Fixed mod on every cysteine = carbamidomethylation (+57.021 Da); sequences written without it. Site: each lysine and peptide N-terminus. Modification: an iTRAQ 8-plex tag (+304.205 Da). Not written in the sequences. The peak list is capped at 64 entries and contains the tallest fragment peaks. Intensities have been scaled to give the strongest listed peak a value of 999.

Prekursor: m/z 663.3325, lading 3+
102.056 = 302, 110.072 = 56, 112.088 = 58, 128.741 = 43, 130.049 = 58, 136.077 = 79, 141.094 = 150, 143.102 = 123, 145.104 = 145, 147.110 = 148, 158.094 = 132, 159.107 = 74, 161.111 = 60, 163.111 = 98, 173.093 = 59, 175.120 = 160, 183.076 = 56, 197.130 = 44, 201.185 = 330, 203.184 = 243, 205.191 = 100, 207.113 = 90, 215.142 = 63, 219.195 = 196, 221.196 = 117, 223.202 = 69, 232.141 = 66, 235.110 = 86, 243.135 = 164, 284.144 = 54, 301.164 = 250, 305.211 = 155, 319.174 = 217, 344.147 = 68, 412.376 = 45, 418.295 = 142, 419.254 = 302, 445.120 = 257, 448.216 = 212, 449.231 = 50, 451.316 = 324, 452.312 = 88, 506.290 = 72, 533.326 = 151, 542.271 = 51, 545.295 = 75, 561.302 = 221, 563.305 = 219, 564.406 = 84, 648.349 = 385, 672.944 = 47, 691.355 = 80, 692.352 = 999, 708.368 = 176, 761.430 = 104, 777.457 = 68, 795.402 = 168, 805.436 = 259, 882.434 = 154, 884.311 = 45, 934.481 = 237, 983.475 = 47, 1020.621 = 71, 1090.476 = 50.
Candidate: NSGELEATSSFLESGR (confident, 99%)
Chemical formula: C76[13C]7H134N23[15N]O32; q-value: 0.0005; Observed mass: 1986.976 Da
Peak annotations: 102.056: Imm-E | 112.088: Imm-R-NH3 | 158.094: y1-NH3 | 173.093: int(AT) | 175.120: y1 | 207.113: int(SF-CO) | 215.142: int(EL-CO) | 232.141: y2 | 235.110: int(SF) | 243.135: int(EL) | 301.164: y3-H2O | 305.211: cleaved tag | 319.174: y3 | 419.254: b1 | 448.216: y4 | 506.290: b2 | 545.295: b3-H2O | 561.302: y5 | 563.305: b3 | 692.352: b4 | 708.368: y6 | 795.402: y7 | 805.436: b5 | 882.434: y8 | 934.481: b6 | 983.475: y9

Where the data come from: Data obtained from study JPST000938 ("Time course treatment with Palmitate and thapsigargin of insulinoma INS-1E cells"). The sample originates from Rattus rattus. Experimental condition: material: INS-1E insulinoma cells; strain: INS-1E. Enzyme used for proteolysis: trypsin. Data were collected with HCD fragmentation on LTQ Orbitrap Velos.